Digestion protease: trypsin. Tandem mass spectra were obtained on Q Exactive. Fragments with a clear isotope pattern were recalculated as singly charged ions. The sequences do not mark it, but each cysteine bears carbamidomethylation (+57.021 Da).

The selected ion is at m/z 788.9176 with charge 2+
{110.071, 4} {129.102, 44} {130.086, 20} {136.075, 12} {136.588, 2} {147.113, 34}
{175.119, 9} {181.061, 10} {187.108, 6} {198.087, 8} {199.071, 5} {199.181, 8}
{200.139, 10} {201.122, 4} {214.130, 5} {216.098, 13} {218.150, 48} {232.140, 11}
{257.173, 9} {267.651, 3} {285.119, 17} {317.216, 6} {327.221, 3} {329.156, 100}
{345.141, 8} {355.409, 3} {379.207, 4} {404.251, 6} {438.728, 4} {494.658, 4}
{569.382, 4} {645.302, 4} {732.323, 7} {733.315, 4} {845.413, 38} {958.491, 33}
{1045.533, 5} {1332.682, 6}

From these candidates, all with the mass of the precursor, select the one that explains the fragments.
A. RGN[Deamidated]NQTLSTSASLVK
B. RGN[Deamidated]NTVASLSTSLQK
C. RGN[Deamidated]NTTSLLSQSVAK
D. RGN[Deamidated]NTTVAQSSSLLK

The answer is RGN[Deamidated]NTTSLLSQSVAK, option C. Ion matches (b and y): 3 for A, 3 for B, 11 for C and 4 for D.

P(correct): 95%
Close rivals: RGNN[Deamidated]TTSLLSQSVAK (confidence 5%)
Assignments under the best match:
- 129.102: y1-H2O
- 130.086: y1-NH3
- 147.113: y1
- 187.108: int. SV
- 198.087: int. NT-H2O
- 200.139: y2-H2O
- 201.122: y2-NH3
- 214.130: b2
- 216.098: int. NT
- 218.150: y2
- 317.216: y3
- 329.156: b3
- 404.251: y4
- 645.302: b6
- 732.323: b7
- 845.413: b8
- 958.491: b9
- 1045.533: b10